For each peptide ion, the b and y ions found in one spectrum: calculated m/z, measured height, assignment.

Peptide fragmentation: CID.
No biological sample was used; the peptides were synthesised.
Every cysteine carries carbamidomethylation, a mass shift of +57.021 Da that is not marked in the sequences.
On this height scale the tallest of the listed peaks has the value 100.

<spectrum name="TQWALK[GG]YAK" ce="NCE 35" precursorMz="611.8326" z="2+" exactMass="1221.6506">
<mz>218.150 230.114 381.213 416.193 487.230 497.279 538.780 561.309 600.314 623.351 736.435 807.472 842.452 993.552 1005.515 1076.552</mz>
<rel>3 29 15 12 10 12 2 4 9 18 20 34 11 100 4 12</rel>
<ion>"y2" "b2" "y3" "b3" "b4" "y7++" "b8++" "y8++" "b5" "y4" "y5" "y6" "b6" "y7" "b7" "b8"</ion>
</spectrum>

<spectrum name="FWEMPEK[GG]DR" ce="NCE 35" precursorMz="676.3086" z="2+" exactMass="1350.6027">
<mz>290.146 334.155 379.693 445.213 463.198 509.735 532.284 594.238 602.774 661.326 758.379 820.333 889.420 1018.462 1062.471 1177.498</mz>
<rel>2 41 3 2 46 3 3 24 9 4 100 2 47 46 1 2</rel>
<ion>"y2" "b2" "y5++" "y6++" "b3" "y7++" "y3" "b4" "y8++" "y4" "y5" "b6" "y6" "y7" "b7" "b8"</ion>
</spectrum>

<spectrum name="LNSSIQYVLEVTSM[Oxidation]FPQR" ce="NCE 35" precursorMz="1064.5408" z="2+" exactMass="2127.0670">
<mz>400.230 515.282 547.299 643.341 694.334 743.374 781.366 806.404 863.945 882.414 905.473 907.461 950.977 981.482 1007.999 1018.557 1110.525 1223.609 1246.668 1322.677 1347.715 1485.741 1581.783 1613.799 1728.851 1825.904 1953.963</mz>
<rel>27 4 79 3 21 13 84 28 3 100 6 10 23 49 9 22 42 68 32 30 22 10 46 24 22 3 2</rel>
<ion>"y3" "b5" "y4" "b6" "y5" "y12++" "y6" "b7" "y14++" "y7" "b8" "y15++" "y16++" "y8" "y17++" "b9" "y9" "y10" "b11" "y11" "b12" "y12" "b14" "y13" "b15" "b16" "b17"</ion>
</spectrum>

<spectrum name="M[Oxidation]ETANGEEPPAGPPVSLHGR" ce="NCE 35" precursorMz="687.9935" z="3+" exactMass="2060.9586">
<mz>232.140 277.085 285.161 369.199 378.133 383.222 431.748 449.170 460.259 482.283 544.304 563.213 569.315 592.830 657.352 668.384 721.873 749.277 750.384 765.437 807.405 842.924 862.489 878.320 893.448 915.920 919.511 957.969 990.548 1087.601 1143.462 1184.653 1200.484</mz>
<rel>1 5 1 2 2 2 20 2 10 1 5 4 4 100 5 3 3 2 17 5 18 23 14 12 41 2 6 4 2 3 2 3 3</rel>
<ion>"y2" "b2" "y5++" "y3" "b3" "y7++" "y8++" "b4" "y9++" "y4" "y11++" "b5" "y5" "y12++" "y13++" "y6" "y14++" "b7" "y15++" "y7" "y16++" "y17++" "y8" "b8" "y18++" "b18++" "y9" "y19++" "y10" "y11" "b11" "y12" "b12"</ion>
</spectrum>